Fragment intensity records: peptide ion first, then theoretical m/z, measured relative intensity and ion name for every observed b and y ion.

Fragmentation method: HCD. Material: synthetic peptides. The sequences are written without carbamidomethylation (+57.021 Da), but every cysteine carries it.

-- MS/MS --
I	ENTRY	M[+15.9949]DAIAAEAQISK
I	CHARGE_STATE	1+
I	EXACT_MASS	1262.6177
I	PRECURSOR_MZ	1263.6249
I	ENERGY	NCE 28
m/e, Height, label
234.14, 80, y2
263.07, 120, b2
334.11, 320, b3
347.23, 100, y3
447.19, 350, b4
475.29, 480, y4
518.23, 360, b5
546.32, 1000, y5
589.27, 290, b6
675.37, 600, y6
718.31, 490, b7
746.40, 540, y7
789.34, 480, b8
817.44, 570, y8
917.40, 650, b9
930.53, 130, y9
1001.56, 560, y10
1030.49, 550, b10
1116.59, 60, y11
1117.52, 110, b11

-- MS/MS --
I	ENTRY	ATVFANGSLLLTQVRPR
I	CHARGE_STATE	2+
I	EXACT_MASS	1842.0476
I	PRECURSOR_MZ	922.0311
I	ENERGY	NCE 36
m/e, Height, label
173.09, 465, b2
175.12, 349, y1
272.17, 768, y2
419.23, 395, b4
548.35, 302, y9^2
620.38, 349, y11^2
677.40, 326, y12^2
712.92, 698, y13^2
756.45, 349, y6
786.45, 1000, b15^2
835.99, 721, y15^2
869.53, 628, y7
886.51, 302, y16^2
982.62, 488, y8
1239.75, 465, y11
1353.80, 512, y12
1424.83, 558, y13
1571.90, 349, y14

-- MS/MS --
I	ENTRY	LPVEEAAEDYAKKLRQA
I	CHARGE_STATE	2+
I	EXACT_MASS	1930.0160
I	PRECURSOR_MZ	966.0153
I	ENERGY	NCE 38
m/e, Height, label
211.14, 770, b2
310.21, 150, b3
374.21, 190, y3
439.26, 330, b4
487.30, 290, y4
568.30, 130, b5
611.33, 130, y10^2
615.39, 350, y5
639.33, 60, b6
646.85, 60, y11^2
682.37, 60, y12^2
743.49, 270, y6
746.89, 60, y13^2
811.41, 90, y14^2
814.53, 330, y7
909.47, 120, y16^2
954.44, 40, b9
977.59, 1000, y8
1092.62, 370, y9
1221.66, 410, y10
1292.70, 630, y11
1363.73, 650, y12
1492.78, 270, y13
1621.82, 350, y14
1720.89, 170, y15

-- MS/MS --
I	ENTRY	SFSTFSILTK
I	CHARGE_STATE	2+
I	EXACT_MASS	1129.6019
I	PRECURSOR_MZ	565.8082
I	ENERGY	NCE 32
m/e, Height, label
147.11, 80, y1
235.11, 440, b2
248.16, 140, y2
322.14, 60, b3
354.72, 10, y6^2
361.24, 160, y3
423.19, 50, b4
474.33, 50, y4
561.36, 220, y5
708.43, 320, y6
809.48, 260, y7
896.51, 1000, y8

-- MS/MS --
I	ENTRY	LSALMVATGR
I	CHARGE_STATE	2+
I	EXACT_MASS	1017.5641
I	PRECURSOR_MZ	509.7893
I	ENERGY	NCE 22
m/e, Height, label
175.12, 20, y1
201.12, 360, b2
232.14, 100, y2
272.16, 380, b3
317.67, 50, y6^2
333.19, 210, y3
374.21, 40, y7^2
385.24, 330, b4
404.23, 630, y4
409.73, 100, y8^2
453.25, 40, y9^2
503.29, 930, y5
516.29, 240, b5
615.35, 140, b6
634.33, 1000, y6
686.39, 50, b7
747.42, 290, y7
787.44, 20, b8
818.46, 390, y8
905.49, 170, y9

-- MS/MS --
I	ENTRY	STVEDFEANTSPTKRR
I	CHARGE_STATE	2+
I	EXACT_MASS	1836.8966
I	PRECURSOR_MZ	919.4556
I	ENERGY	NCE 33
m/e, Height, label
175.12, 380, y1
189.09, 80, b2
288.16, 40, b3
331.22, 30, y2
417.20, 20, b4
480.27, 50, y8^2
515.79, 300, y9^2
532.22, 70, b5
580.31, 40, y10^2
653.85, 1000, y11^2
657.42, 60, y5
711.36, 220, y12^2
744.45, 30, y6
775.88, 40, y13^2
808.34, 30, b7
825.42, 60, y14^2
879.37, 20, b8
1030.58, 60, y9
1663.79, 80, b15

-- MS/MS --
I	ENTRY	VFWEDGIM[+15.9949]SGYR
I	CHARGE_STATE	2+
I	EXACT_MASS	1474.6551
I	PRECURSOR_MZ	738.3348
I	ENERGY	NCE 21
m/e, Height, label
175.12, 80, y1
247.14, 250, b2
395.20, 80, y3
433.22, 140, b3
482.24, 80, y4
562.27, 150, b4
615.27, 1000, y10^2
629.27, 190, y5
677.29, 110, b5
688.80, 170, y11^2
799.38, 260, y7
847.40, 80, b7
914.40, 360, y8
1043.45, 350, y9
1229.53, 300, y10

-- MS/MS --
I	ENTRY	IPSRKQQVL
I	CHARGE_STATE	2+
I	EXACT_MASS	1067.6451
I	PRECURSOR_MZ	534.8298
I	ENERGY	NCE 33
m/e, Height, label
132.10, 30, y1
211.14, 50, b2
231.17, 60, y2
355.72, 20, b6^2
359.23, 20, y3
419.75, 140, b7^2
454.28, 20, b4
469.28, 330, b8^2
478.29, 1000, y8^2
582.37, 60, b5
615.38, 20, y5
710.43, 80, b6
771.48, 20, y6
838.49, 90, b7
858.52, 180, y7
937.56, 30, b8
955.57, 400, y8

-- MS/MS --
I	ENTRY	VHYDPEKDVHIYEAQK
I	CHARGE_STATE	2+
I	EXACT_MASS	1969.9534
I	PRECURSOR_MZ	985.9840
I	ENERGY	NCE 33
m/e, Height, label
147.11, 50, y1
237.13, 1000, b2
275.17, 70, y2
346.21, 190, y3
400.20, 370, b3
475.25, 130, y4
515.22, 570, b4
610.79, 70, b10^2
638.31, 270, y5
667.33, 70, b11^2
728.88, 170, y12^2
741.32, 30, b6
748.86, 40, b12^2
751.40, 90, y6
786.39, 20, y13^2
813.38, 70, b13^2
848.90, 100, b14^2
867.92, 120, y14^2
869.42, 30, b7
888.46, 130, y7
912.93, 70, b15^2
936.45, 160, y15^2
984.44, 90, b8
987.53, 110, y8
1083.51, 80, b9
1102.55, 70, y9
1220.57, 80, b10
1230.65, 60, y10
1333.65, 90, b11
1359.69, 30, y11
1456.74, 380, y12
1496.72, 40, b12
1571.77, 110, y13
1625.76, 30, b13
1696.80, 20, b14
1734.83, 110, y14

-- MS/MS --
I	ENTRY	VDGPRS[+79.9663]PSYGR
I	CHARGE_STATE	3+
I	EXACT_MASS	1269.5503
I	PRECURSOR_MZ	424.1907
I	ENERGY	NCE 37
m/e, Height, label
175.12, 410, y1
215.10, 130, b2
232.14, 210, y2
272.12, 20, b3
395.20, 290, y3
482.24, 150, y4
500.22, 50, y8^2
528.73, 460, y9^2
579.29, 1000, y5
586.25, 90, y10^2

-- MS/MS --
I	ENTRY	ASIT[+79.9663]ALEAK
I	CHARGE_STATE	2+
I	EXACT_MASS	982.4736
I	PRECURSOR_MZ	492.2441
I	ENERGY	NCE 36
m/e, Height, label
147.11, 440, y1
159.08, 270, b2
218.15, 1000, y2
347.19, 460, y3
413.21, 40, y7^2
460.28, 480, y4
531.31, 540, y5
712.33, 70, y6

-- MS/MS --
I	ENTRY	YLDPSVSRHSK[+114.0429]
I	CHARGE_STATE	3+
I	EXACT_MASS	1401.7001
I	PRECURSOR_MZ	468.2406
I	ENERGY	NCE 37
m/e, Height, label
261.16, 230, y1
277.15, 180, b2
348.19, 230, y2
364.69, 20, y5^2
392.18, 70, b3
414.23, 70, y6^2
457.74, 190, y7^2
485.25, 160, y3
506.27, 1000, y8^2
563.78, 110, y9^2
620.33, 10, y10^2
641.35, 90, y4
728.38, 680, y5
827.45, 400, y6
914.48, 740, y7
1011.53, 180, y8